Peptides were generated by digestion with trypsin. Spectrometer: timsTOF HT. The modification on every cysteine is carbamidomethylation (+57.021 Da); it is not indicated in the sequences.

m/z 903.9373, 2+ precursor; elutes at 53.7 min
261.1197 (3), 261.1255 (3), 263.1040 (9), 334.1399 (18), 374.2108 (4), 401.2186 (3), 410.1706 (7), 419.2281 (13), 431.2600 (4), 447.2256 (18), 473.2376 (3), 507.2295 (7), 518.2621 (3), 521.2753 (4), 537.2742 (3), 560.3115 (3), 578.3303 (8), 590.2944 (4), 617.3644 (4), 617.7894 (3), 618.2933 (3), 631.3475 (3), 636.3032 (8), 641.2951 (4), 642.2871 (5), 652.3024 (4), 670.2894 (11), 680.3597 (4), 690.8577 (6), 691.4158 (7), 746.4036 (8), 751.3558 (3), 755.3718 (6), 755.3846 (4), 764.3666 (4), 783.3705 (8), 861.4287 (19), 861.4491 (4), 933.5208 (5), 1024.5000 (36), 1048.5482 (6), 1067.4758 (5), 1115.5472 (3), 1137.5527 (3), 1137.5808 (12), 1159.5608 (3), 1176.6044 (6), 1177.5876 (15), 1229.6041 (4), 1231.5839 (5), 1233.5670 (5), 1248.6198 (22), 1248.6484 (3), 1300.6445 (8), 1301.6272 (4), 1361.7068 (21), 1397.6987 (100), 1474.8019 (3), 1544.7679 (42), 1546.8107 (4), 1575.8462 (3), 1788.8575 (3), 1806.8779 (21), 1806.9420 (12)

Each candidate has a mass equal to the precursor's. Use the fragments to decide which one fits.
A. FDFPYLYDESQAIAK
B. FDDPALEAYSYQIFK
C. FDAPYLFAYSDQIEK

FDFPYLYDESQAIAK (A). Matched b and y fragment ions: 13 for A, 2 for B and 3 for C.

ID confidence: 99%
Fragment assignments: 261.1255 internal PY; 263.1040 b(2)+; 374.2108 internal PYL; 410.1706 b(3)+; 507.2295 b(4)+; 521.2753 internal FPYL; 537.2742 internal PYLY; 617.3644 y(6)+; 652.3024 internal PYLYD; 670.2894 b(5)+; 746.4036 y(7)+; 764.3666 y(13)-NH3++; 783.3705 b(6)+; 861.4287 y(8)+; 1024.5000 y(9)+; 1137.5808 y(10)+; 1300.6445 y(11)+; 1397.6987 y(12)+; 1544.7679 y(13)+
Probably co-isolated: FDAIIAEDNQIFNIGK (2+), giving 334.1399 b(3)+; 431.2600 y(4)+; 447.2256 b(4)+; 560.3115 b(5)+; 578.3303 y(5)+; 631.3475 b(6)+; 691.4158 y(6)+; 933.5208 y(8)+; 1048.5482 y(9)+; 1177.5876 y(10)+; 1248.6198 y(11)+; 1361.7068 y(12)+; 1474.8019 y(13)+